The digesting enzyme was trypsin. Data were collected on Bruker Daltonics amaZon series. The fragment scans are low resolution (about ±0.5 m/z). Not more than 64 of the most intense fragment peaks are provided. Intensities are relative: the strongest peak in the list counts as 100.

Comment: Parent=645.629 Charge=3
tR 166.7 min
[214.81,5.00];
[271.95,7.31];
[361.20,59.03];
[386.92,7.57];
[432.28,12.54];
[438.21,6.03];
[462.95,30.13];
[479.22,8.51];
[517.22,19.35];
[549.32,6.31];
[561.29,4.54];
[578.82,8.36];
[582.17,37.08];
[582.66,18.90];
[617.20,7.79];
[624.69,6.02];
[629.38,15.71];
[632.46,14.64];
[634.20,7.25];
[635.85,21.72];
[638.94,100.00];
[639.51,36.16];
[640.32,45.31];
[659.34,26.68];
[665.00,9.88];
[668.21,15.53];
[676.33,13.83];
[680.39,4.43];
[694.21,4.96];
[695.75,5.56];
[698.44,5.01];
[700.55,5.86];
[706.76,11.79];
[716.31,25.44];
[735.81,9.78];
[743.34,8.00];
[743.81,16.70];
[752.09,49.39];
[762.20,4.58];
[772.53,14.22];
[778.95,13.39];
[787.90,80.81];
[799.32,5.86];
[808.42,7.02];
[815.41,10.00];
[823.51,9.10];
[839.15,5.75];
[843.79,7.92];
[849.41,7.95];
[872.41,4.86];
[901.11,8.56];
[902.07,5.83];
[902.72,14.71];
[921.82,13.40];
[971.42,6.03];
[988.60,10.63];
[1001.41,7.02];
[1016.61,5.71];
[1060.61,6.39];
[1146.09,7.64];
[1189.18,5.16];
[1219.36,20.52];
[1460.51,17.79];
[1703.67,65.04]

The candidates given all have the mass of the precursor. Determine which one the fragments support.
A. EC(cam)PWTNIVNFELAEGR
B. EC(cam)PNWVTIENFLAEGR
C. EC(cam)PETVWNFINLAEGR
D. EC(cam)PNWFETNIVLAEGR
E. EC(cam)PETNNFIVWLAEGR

It is C, EC(cam)PETVWNFINLAEGR.

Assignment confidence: very high, 99%
Peak annotations: 361.20 is y3, 432.28 is y4, 659.34 is y6, 772.53 is y7, 517.22 is y9(2+), 823.51 is y14(2+), 617.20 is b5, 716.31 is b6, 582.17 is b9(2+), 638.94 is b10(2+), 695.75 is b11(2+), 752.09 is b12(2+), 787.90 is b13(2+), 1703.67 is b14, 271.95 is b2-18, 698.44 is b6-18, 743.34 is b12-18(2+), 778.95 is b13-18(2+)